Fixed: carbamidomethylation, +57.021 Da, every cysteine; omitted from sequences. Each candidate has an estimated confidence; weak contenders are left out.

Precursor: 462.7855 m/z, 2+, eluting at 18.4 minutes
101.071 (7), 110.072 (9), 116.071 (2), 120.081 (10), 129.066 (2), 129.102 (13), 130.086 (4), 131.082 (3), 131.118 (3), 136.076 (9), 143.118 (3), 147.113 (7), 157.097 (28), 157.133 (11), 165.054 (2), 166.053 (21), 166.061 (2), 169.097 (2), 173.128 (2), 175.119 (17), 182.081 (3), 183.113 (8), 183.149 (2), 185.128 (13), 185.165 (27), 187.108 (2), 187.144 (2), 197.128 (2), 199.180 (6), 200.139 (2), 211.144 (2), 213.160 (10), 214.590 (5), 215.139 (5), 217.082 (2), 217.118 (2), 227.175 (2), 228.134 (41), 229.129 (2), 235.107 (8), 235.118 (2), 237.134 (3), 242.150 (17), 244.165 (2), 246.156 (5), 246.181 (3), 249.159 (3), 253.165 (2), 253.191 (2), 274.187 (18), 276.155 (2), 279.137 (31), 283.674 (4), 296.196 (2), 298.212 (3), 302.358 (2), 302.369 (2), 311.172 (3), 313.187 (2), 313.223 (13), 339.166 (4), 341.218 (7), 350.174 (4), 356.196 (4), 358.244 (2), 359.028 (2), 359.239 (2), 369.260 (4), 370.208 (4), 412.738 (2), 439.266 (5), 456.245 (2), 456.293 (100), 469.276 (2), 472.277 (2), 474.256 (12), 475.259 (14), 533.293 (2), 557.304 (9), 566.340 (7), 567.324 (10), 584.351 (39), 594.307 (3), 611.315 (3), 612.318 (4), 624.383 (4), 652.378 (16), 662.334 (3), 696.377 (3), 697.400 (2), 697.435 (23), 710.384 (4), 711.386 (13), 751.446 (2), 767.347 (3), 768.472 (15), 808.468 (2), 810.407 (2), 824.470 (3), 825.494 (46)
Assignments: 175.119 = y1 +R, 246.156 = y2 +A, 359.239 = y3 +L, 456.293 = y4 +P, 584.351 = y5 +Q, 697.435 = y6 +I, 228.134 = b2 +QV, 341.218 = b3 +I, 469.276 = b4 +Q, 229.129 = y2-NH3, 439.266 = y4-NH3, 567.324 = y5-NH3, 101.071 = a1, 200.139 = a2, 313.223 = a3
Top hit: QVIQPLAR
Probability: 55%
Also possible: QVIPQLAR (confidence 20%)
The order of two neighbouring residues is in doubt.

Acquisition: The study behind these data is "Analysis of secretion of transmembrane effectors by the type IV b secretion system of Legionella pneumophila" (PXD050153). Taxon: Legionella pneumophila. Protein cleavage by trypsin. Setup: Q Exactive, HCD.